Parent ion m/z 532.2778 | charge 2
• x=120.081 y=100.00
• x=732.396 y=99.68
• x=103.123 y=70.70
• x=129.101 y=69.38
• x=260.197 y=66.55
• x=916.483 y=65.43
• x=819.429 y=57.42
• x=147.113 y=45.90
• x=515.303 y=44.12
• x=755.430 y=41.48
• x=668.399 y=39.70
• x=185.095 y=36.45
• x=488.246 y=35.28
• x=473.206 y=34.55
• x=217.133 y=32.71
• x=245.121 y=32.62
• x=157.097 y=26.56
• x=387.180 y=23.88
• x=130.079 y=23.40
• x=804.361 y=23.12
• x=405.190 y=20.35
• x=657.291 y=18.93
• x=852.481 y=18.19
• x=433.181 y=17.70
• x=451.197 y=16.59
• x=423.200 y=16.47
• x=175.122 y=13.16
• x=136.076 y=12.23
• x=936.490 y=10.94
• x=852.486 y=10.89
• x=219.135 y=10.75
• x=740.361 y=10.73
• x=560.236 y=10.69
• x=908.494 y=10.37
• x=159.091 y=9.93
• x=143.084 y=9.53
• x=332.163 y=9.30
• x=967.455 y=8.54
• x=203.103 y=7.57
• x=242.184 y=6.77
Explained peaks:
ion	m/z
y1	147.113
y2	260.197
y6	732.396
y7	819.429
y8	916.483
b3	332.163
b7	804.361
y1-H2O	129.101
y2-H2O	242.184
y6-CH4SO	668.399
y7-CH4SO	755.430
y8-CH4SO	852.481
b7-CH4SO	740.361
a2	217.133
internal PM(+15.99)LD	473.206
internal PSPM(+15.99)LD	657.291
immonium F	120.081
Proposed sequence: FPSPM(+15.99)LDIK (prob. 99%)
Mass error: -0.9 ppm | Backbone bonds with an ion: 5 of 8 | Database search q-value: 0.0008

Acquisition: Digestion enzyme: trypsin.